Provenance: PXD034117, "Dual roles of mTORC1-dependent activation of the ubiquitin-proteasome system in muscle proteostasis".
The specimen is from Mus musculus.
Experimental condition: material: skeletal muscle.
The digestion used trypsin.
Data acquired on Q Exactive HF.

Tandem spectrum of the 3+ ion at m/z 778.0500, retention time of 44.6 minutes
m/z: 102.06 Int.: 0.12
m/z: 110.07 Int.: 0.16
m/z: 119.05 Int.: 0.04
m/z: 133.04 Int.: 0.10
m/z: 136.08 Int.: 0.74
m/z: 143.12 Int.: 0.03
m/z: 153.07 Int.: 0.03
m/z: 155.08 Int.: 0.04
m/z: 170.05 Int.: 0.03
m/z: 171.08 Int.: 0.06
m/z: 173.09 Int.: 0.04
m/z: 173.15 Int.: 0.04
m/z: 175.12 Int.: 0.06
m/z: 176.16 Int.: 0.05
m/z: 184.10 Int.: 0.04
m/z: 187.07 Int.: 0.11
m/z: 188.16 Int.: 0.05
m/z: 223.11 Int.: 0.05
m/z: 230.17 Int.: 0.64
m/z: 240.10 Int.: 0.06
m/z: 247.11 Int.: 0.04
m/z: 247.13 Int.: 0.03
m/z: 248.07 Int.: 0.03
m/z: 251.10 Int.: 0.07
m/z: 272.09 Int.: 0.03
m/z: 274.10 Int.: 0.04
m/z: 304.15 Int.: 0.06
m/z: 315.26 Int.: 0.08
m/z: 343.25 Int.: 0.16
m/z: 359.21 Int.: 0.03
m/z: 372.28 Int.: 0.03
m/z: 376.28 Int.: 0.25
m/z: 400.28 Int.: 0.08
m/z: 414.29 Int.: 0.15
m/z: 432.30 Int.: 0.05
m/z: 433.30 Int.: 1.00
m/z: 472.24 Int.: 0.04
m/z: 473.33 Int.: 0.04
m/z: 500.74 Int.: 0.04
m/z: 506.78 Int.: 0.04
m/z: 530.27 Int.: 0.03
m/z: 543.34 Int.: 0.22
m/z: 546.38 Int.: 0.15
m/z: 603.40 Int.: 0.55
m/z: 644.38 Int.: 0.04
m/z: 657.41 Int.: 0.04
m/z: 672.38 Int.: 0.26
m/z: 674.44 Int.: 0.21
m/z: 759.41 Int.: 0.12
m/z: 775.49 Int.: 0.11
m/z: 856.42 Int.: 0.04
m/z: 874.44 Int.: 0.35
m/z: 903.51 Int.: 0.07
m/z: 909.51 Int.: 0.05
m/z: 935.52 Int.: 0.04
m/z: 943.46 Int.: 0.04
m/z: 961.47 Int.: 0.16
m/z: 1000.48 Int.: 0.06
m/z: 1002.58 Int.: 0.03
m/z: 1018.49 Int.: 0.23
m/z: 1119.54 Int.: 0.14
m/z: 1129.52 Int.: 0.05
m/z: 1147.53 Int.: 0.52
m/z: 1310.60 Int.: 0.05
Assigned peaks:
y1 +K[+229.1629] 376.28
y2 +G 433.30
y3 +I 546.38
y4 +G 603.40
y5 +A 674.44
y6 +T 775.49
y7 +C[+57.0215] 935.52
b1 +[+229.1629]-I 343.25
b2 +A 414.29
b3 +E 543.34
b4 +E 672.38
b5 +S 759.41
b6 +D 874.44
b7 +S 961.47
b8 +G 1018.49
b9 +E 1147.53
b10 +Y 1310.60
y5-NH3 657.41
b6-H2O 856.42
b7-H2O 943.46
b8-H2O 1000.48
b9-H2O 1129.52
a1 315.26
a4 644.38
a9 1119.54
internal TA-H2O 155.08
internal TA 173.09
internal GE 187.07
internal YS-CO 223.11
internal SC[+57.0215] 248.07
internal YS 251.10
internal SGE 274.10
immonium E 102.06
immonium C(cam) 133.04
immonium Y 136.08
tag ion 230.17
Best match: [+229.1629]-IAEESDSGEYSC[+57.0215]TAGIGK[+229.1629]
Confidence: probable
Modifications: a TMT 6/10/11-plex tag on the N-terminus, carbamidomethylation on C12 and a TMT 6/10/11-plex tag on K18
Monoisotopic mass: 2331.1306 Da
Precursor mass error: -1.0 ppm
Backbone bonds with an ion: 17 of 17
Taxon: Mus musculus
Observed mass: 2331.128 Da
Order taken from the database: none